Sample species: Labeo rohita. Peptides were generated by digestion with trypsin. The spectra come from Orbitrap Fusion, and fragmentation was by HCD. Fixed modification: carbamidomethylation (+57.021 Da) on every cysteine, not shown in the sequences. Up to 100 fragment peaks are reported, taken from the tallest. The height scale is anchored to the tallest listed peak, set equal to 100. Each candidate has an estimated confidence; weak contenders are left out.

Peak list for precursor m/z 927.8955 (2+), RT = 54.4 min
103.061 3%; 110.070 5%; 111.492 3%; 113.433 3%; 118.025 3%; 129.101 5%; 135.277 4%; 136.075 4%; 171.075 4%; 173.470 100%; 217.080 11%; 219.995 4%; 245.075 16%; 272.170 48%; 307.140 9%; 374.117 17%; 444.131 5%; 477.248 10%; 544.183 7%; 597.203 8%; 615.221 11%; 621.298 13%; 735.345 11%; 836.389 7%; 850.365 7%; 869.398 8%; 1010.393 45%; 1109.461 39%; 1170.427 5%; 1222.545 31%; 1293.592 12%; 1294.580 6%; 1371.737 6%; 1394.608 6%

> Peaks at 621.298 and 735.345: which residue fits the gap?
They sit 114.047 apart, and that matches asparagine (N) (residue mass 114.043).

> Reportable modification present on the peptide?
No, nothing to report.

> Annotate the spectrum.
307.140 -> y2+; 477.248 -> y4+; 621.298 -> y6+; 735.345 -> y7+; 850.365 -> y8+; 1010.393 -> y9+; 1109.461 -> y10+; 1222.545 -> y11+; 1293.592 -> y12+; 245.075 -> b2+; 374.117 -> b3+; 129.101 -> y1-H2O+; 544.183 -> b5-H2O+; 615.221 -> b6-H2O+; 217.080 -> a2+

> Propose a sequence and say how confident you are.
DEESTALVCDNGSGLCK
Reliability: near certain

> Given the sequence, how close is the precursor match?
theoretical_mz=927.8958; error=-0.4 ppm.

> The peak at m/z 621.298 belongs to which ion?
The signal at m/z 621.298 is annotated y6+: the last 6 residues (GSGLCK), charge 1+.

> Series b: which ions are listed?
b2 and b3.

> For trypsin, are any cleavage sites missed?
Count: 0.